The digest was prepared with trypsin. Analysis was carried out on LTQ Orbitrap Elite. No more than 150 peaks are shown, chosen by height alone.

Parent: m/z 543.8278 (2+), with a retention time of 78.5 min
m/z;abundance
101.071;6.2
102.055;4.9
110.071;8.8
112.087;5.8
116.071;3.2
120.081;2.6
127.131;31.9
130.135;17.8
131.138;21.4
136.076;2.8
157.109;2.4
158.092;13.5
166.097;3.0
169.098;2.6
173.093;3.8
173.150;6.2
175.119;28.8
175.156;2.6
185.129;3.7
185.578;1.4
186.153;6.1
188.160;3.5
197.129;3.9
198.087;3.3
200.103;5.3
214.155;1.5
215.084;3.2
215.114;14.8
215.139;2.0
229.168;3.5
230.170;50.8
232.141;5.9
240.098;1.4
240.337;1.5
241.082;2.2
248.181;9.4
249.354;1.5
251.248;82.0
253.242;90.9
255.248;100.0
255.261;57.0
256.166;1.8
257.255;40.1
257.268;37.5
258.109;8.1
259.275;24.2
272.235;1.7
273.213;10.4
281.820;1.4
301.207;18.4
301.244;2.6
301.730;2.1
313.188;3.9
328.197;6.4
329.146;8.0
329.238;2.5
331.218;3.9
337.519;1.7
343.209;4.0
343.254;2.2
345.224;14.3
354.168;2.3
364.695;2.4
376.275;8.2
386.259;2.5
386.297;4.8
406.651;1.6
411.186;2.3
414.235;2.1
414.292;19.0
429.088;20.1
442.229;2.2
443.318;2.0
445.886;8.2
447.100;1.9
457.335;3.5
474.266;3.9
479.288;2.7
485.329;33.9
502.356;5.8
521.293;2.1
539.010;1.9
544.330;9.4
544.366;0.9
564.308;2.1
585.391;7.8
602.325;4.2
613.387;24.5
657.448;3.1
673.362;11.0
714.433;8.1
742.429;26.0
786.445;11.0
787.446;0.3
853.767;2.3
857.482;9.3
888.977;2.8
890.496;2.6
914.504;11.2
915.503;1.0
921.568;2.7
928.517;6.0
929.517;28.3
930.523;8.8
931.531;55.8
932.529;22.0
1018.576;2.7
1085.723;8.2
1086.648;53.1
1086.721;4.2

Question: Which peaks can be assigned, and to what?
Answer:
1086.65 p
230.17 cleaved tag
485.33 b3
127.13 tag reporter
175.12 y1
742.43 b5
613.39 b4
131.14 tag reporter
414.29 b2
301.21 b1
130.14 tag reporter
215.11 y2-NH3
345.22 y3
158.09 y1-NH3
786.45 y7
673.36 y6
273.21 a1
714.43 a5
329.15 internal AQE
585.39 a4
328.20 y3-NH3
101.07 Q immonium
232.14 y2
112.09 R-NH3 immonium
102.06 E immonium
386.30 a2
602.33 y5
474.27 y4
313.19 internal LAQ
457.34 a3
157.11 y1-H2O
442.23 internal LAQE
787.45 y7+i

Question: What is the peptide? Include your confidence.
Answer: (tmt)-ALAQELGR (prob. 0.99)

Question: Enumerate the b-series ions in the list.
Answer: b1, b2, b3, b4 and b5.